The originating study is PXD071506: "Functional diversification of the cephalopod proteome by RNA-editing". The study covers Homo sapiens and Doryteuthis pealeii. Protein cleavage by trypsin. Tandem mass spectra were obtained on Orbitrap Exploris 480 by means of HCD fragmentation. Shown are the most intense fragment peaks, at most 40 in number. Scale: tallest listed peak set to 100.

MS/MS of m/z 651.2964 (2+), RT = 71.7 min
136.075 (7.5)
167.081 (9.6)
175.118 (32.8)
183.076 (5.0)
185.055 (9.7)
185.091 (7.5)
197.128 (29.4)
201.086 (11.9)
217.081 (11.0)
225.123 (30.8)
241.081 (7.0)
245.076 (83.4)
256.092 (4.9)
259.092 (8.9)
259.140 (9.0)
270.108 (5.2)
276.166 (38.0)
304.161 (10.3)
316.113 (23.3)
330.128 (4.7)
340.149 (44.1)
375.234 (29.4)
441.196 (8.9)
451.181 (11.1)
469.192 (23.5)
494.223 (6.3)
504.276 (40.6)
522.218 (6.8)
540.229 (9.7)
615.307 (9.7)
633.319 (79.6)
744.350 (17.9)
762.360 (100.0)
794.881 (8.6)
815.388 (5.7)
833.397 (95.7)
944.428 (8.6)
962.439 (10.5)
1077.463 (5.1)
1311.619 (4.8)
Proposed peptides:
  [Gln->pyro-Glu]-QLDEAEEEVTR (prob. 99%)
Calculated monoisotopic mass: 1300.5783 Da | Precursor error: -0.0 ppm | Share of listed intensity explained: 92% | Residues the ladder does not order: Q1-L2
Annotated peaks: 175.118 -> y1; 276.166 -> y2; 375.234 -> y3; 504.276 -> y4; 633.319 -> y5; 762.360 -> y6; 833.397 -> y7; 962.439 -> y8; 1077.463 -> y9; 225.123 -> b2; 340.149 -> b3; 469.192 -> b4; 540.229 -> b5; 259.140 -> y2-NH3; 615.307 -> y5-H2O; 744.350 -> y6-H2O; 815.388 -> y7-H2O; 944.428 -> y8-H2O; 451.181 -> b4-H2O; 522.218 -> b5-H2O; 197.128 -> a2; 441.196 -> a4; 183.076 -> int EA-H2O; 201.086 -> int EA; 217.081 -> int DE-CO; 241.081 -> int EE-H2O; 245.076 -> int DE; 259.092 -> int EE; 316.113 -> int DEA; 330.128 -> int EAE